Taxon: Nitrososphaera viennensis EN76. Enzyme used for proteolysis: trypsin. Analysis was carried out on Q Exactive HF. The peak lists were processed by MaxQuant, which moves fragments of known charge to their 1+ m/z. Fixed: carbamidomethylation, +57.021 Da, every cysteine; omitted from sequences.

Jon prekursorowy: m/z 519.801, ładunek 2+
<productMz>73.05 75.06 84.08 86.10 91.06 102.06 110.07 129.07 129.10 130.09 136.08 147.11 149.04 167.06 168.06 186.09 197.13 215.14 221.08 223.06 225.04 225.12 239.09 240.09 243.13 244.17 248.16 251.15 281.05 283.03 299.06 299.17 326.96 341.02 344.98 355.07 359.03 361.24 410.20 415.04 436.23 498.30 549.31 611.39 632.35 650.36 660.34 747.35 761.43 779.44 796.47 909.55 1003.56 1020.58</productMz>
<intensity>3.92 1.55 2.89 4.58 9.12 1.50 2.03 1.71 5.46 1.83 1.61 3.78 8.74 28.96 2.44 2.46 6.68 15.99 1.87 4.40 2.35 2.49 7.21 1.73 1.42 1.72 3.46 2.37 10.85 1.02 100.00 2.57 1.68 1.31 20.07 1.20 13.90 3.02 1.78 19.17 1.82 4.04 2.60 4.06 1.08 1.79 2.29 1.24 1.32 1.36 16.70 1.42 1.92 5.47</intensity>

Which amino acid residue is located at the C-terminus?
Lysine (K)

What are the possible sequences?
EIGQLHLTK - very high

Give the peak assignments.
84.08 (K-NH3 immonium) | 86.10 (L/I immonium) | 102.06 (a1) | 110.07 (H immonium) | 129.10 (y1-H2O) | 130.09 (y1-NH3) | 147.11 (y1) | 215.14 (a2) | 225.12 (b2-H2O) | 243.13 (b2) | 248.16 (y2) | 299.17 (int. IGQ) | 361.24 (y3) | 410.20 (b4-H2O) | 436.23 (int. GQLH) | 498.30 (y4) | 611.39 (y5) | 660.34 (b6-H2O) | 779.44 (y7-NH3) | 796.47 (y7) | 909.55 (y8)